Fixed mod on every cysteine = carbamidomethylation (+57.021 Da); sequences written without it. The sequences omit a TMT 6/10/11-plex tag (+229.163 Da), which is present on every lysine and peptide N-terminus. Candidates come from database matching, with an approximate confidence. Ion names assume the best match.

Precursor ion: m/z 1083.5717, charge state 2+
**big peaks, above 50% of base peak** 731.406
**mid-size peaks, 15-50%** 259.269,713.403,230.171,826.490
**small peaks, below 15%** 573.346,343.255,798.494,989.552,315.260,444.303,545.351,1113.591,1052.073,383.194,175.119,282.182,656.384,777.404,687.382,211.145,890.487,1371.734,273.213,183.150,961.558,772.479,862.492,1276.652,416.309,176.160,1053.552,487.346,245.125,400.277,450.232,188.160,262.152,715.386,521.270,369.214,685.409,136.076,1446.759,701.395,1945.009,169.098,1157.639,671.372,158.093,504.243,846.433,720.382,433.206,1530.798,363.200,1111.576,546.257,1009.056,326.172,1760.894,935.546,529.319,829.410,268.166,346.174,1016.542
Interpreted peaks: y1 +R at 175.119, y2 +S at 262.152, y3 +T at 363.200, y4 +S at 450.232, y5 +A at 521.270, y7 +PL at 731.406, y8 +D at 846.433, y10 +AV at 1016.542, y11 +P at 1113.591, y12 +Y at 1276.652, y14 +GI at 1446.759, b1 +L at 343.255, b2 +T at 444.303, b3 +E at 573.346, b4 +M(ox) at 720.382, b5 +G at 777.404, b6 +I at 890.487, b7 +Y at 1053.552, y1-17 at 158.093, y2-17 at 245.125, y3-17 at 346.174, y4-17 at 433.206, y5-17 at 504.243, y7-18 at 713.403, y8-17 at 829.410, y13-18 at 1371.734, b4-64 at 656.384, b6-64 at 826.490, b7-64 at 989.552, b9-64 at 1157.639, a1 at 315.260, a2 at 416.309, a3 at 545.351, a6 at 862.492, int(PA) at 169.098, int(PL-28) at 183.150, int(PL) at 211.145, int(PAV) at 268.166, int(PLA) at 282.182, int(DPL) at 326.172, int(PLAS) at 369.214, int(PAVD) at 383.194, imm Y at 136.076, intact tag at 230.171
Proposed sequence: LTEM(ox)GIYPAVDPLASTSR
Probability correct: 99%
Formula: C92[13C]4H157N22[15N]O31S | Calculated mass: 2165.1241 Da | Matched intensity: 77% | Bond coverage: 15 of 17 | Stretches of unproven order: A9-V10, P12-L13

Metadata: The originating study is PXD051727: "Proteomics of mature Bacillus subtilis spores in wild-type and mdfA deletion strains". Taxonomy: Bacillus subtilis PY79. Sample details: strain: PY79; material: mature spores; extract: high pH reversed-phase peptide fraction; fraction: 4. The proteins were cleaved with trypsin. Run on Orbitrap Fusion.